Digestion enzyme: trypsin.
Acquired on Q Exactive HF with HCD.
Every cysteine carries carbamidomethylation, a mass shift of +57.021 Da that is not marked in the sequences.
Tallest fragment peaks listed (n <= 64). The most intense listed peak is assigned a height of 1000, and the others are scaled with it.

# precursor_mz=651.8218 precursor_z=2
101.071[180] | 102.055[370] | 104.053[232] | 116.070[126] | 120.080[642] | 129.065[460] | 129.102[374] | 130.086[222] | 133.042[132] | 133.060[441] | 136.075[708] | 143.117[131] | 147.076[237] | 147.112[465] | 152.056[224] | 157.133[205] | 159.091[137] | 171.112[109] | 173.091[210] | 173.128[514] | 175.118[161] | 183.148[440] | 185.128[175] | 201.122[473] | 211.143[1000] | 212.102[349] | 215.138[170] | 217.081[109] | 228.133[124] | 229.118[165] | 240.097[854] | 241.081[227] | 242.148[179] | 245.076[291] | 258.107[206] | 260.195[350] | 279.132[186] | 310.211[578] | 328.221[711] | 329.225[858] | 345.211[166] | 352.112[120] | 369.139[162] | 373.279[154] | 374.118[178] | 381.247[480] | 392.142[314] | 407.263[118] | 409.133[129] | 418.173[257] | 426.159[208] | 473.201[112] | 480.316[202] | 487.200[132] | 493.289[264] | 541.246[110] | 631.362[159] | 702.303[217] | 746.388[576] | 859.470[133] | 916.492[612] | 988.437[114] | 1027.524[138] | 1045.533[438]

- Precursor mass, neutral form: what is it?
  The expression (m/z − 1.00728) × 2 evaluates to 1301.629 Da.

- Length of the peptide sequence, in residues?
  11 residues in total.

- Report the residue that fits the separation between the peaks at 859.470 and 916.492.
  Spacing 57.022 -> glycine (G), residue mass 57.021.

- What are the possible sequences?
  EQEGLDEELLK [high, 99%]

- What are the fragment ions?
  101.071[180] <Imm-Q> | 102.055[370] <a1> | 104.053[232] <none> | 116.070[126] <none> | 120.080[642] <none> | 129.065[460] <none> | 129.102[374] <y1-H2O> | 130.086[222] <y1-NH3> | 133.042[132] <none> | 133.060[441] <none> | 136.075[708] <none> | 143.117[131] <none> | 147.076[237] <none> | 147.112[465] <y1> | 152.056[224] <none> | 157.133[205] <none> | 159.091[137] <none> | 171.112[109] <none> | 173.091[210] <none> | 173.128[514] <none> | 175.118[161] <none> | 183.148[440] <none> | 185.128[175] <none> | 201.122[473] <none> | 211.143[1000] <none> | 212.102[349] <none> | 215.138[170] <none> | 217.081[109] <none> | 228.133[124] <none> | 229.118[165] <none> | 240.097[854] <b2-H2O> | 241.081[227] <b2-NH3> | 242.148[179] <none> | 245.076[291] <none> | 258.107[206] <b2> | 260.195[350] <y2> | 279.132[186] <none> | 310.211[578] <none> | 328.221[711] <none> | 329.225[858] <none> | 345.211[166] <none> | 352.112[120] <none> | 369.139[162] <b3-H2O> | 373.279[154] <y3> | 374.118[178] <int(DEE)> | 381.247[480] <none> | 392.142[314] <none> | 407.263[118] <none> | 409.133[129] <none> | 418.173[257] <none> | 426.159[208] <b4-H2O> | 473.201[112] <none> | 480.316[202] <none> | 487.200[132] <int(LDEE)> | 493.289[264] <none> | 541.246[110] <none> | 631.362[159] <y5> | 702.303[217] <none> | 746.388[576] <y6> | 859.470[133] <y7> | 916.492[612] <y8> | 988.437[114] <none> | 1027.524[138] <y9-H2O> | 1045.533[438] <y9>

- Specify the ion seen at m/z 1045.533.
  The peak at m/z 1045.533 is y9: the last 9 residues (EGLDEELLK), charge 1+.

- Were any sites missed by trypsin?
  Missed sites: 0.

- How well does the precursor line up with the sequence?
  Calc. m/z 651.8248, error -4.6 ppm.